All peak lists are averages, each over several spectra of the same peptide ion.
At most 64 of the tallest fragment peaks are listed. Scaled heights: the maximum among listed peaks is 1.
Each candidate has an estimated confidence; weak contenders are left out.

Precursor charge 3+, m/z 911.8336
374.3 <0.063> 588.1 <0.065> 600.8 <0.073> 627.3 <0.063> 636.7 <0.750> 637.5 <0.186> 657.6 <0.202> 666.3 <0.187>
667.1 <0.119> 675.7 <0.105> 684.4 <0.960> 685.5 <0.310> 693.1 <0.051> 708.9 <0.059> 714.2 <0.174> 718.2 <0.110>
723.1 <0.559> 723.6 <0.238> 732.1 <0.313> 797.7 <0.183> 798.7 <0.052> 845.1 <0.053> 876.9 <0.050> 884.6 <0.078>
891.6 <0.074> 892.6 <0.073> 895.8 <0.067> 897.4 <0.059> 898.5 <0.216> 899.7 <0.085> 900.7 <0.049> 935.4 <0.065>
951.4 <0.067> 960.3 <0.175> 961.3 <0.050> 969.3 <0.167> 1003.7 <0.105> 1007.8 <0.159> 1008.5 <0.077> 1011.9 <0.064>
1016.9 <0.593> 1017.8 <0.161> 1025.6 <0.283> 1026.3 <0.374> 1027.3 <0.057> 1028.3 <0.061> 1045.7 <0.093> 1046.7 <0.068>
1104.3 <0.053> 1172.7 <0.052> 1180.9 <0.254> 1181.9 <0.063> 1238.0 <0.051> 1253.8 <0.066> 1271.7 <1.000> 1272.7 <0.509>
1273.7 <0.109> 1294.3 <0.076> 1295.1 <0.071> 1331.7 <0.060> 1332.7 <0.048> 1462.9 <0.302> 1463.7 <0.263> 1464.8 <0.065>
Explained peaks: 374.3 [y3] | 636.7 [y11^2] | 666.3 [y6-18 or b12-18^2] | 675.7 [b12^2] | 684.4 [y6] | 685.5 [y6 M+1] | 693.1 [y12^2] | 723.1 [b13-18^2] | 732.1 [b13^2] | 898.5 [y8] | 960.3 [b17-18^2] | 969.3 [b17^2] | 1025.6 [b18^2] | 1045.7 [y9] | 1046.7 [y9 M+1] | 1180.9 [b21^2] | 1271.7 [y11] | 1272.7 [y11 M+1] | 1294.3 [b23^2] | 1331.7 [b12-18] | 1332.7 [b12-18 M+1] | 1462.9 [b13]
Peptide: LSLPDFHVPEITIPEFTIPNVNLK
ID confidence: 90%
Calculated mass: 2732.4789 Da
Share of listed intensity explained: 58%
Bonds covered: 8 of 23
Protein: Apolipoprotein B-100 (Apob, Q7TMA5)
Protein's organism: Rattus norvegicus
Residues whose order the peaks leave open: L1-T12, P14-E15, P19-V21, N22-L23

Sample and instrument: This sample is of Rattus norvegicus origin. Tandem mass spectra were obtained by CID. Fragments were measured at unit resolution, so match them within 0.5 m/z.